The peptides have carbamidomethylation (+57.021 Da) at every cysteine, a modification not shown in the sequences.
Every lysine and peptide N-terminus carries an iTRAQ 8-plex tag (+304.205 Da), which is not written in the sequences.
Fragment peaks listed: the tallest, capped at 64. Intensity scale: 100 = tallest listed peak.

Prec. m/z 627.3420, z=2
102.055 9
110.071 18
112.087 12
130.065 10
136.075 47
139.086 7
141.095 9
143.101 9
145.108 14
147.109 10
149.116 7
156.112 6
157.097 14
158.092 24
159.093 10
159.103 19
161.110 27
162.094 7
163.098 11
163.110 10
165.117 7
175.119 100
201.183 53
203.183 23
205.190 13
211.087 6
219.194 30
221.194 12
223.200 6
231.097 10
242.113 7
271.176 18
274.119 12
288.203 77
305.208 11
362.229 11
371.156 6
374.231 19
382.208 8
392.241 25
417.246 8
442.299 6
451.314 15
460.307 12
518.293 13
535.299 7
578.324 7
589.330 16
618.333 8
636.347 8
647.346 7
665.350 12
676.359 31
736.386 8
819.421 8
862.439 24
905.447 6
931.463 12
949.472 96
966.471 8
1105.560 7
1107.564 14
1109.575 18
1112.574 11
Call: SWSATELR
Estimated probability: 0.99
Modified residues: only the fixed ones | Elemental formula: C48[13C]7H88N15[15N]O17 | Precursor mass error: -1.9 ppm | Explained intensity: 39% | Bonds covered: 7 of 7 | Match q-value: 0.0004 | Protein match: Uncharacterized protein (PTTT1_LOCUS6227, A0A8J9S315) | Taxon: Phaeodactylum tricornutum | Measured neutral mass: 1252.669 Da | Stretches of unproven order: none
Fragment ions: 102.06 is immonium E, 112.09 is immonium R-NH3, 158.09 is y1-NH3, 159.09 is immonium W, 175.12 is y1, 271.18 is y2-NH3, 288.20 is y2, 392.24 is b1, 417.25 is y3, 518.29 is y4, 578.32 is b2, 589.33 is y5, 618.33 is precursor-H2O²⁺, 647.35 is b3-H2O, 665.35 is b3, 676.36 is y6, 736.39 is b4, 819.42 is b5-H2O, 862.44 is y7, 966.47 is b6

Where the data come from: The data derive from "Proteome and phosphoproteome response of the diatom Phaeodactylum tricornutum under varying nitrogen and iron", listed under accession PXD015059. The sample originates from Phaeodactylum tricornutum. Sample conditions: material: cells. The peptides come from proteins digested with trypsin. Spectrometer: LTQ Orbitrap Velos.